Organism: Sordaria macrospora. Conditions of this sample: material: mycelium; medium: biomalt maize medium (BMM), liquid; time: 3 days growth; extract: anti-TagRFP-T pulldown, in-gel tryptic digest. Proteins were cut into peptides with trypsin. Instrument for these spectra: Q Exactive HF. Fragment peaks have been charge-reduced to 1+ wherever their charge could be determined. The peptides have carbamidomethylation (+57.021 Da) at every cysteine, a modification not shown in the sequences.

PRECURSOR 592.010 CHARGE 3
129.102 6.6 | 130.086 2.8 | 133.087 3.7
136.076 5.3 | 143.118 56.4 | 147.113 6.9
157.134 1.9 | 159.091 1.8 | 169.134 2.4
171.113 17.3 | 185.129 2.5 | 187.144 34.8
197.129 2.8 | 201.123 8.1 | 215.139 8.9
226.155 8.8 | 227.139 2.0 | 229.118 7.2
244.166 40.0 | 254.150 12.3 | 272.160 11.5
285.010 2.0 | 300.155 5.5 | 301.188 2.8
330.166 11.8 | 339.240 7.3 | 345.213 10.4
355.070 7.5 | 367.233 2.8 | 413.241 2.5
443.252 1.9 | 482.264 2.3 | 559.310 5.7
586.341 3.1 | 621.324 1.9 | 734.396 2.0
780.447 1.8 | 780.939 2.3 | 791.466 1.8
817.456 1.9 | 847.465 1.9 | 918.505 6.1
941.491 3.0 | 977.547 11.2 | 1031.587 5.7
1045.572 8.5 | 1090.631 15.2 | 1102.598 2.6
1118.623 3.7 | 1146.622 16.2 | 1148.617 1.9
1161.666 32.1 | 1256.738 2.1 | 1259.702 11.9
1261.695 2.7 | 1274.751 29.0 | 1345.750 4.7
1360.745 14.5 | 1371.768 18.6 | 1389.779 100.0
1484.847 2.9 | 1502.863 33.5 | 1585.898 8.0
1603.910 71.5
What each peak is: 147.113: y1 +K, 244.166: y2 +P, 171.113: y3++ +P, 791.466: y6 +RFF, 977.547: y7 +W, 1090.631: y8 +L, 129.102: y1-H2O, 130.086: y1-NH3, 226.155: y2-H2O, 227.139: y2-NH3, 586.341: precursor-NH3+++, 159.091: W immonium
Hits:
  TPLLKMLWRFFPPK (more likely than not)
  TLPLKMLWRFFPPK (less likely)
The peaks leave doubt about the order of one residue pair.